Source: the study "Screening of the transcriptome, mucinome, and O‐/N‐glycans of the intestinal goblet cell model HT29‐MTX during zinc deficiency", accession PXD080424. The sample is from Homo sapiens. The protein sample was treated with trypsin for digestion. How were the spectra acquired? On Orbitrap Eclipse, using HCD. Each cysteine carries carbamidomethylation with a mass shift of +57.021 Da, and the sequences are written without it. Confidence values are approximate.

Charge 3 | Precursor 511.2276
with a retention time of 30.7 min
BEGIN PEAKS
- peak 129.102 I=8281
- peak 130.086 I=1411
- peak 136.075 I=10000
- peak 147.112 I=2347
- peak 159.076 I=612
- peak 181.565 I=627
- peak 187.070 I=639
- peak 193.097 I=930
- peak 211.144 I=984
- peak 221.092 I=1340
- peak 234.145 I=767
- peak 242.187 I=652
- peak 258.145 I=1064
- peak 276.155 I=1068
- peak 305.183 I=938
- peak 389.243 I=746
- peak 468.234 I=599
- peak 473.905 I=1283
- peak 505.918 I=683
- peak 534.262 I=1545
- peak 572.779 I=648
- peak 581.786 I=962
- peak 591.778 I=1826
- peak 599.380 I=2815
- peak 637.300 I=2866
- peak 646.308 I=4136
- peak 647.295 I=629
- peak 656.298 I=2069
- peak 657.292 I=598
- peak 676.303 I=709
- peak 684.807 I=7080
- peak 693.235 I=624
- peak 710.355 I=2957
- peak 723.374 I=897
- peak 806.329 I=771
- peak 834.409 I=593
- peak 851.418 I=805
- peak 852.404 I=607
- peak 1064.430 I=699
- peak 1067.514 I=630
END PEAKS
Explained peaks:
147.112	y1 +K
234.145	y2 +S
305.183	y3 +A
723.374	y6 +FRD
1067.514	y9 +SEQ
534.262	y9^2
591.778	y10^2 +D
656.298	y11^2 +E
684.807	y12^2 +G
221.092	b2 +YG
129.102	y1-H2O
130.086	y1-NH3
834.409	y7-NH3
647.295	y11-H2O^2
676.303	y12-NH3^2
193.097	a2
159.076	AS internal
187.070	GE internal
136.075	imm. Y
Peptide: YGEDSEQFRDASK, very high, 99%
Modified residues: none
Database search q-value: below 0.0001
Source protein: Renin receptor (ATP6AP2, O75787)
Protein's organism: Homo sapiens
Residues whose order the peaks leave open: S5-Q7, F8-D10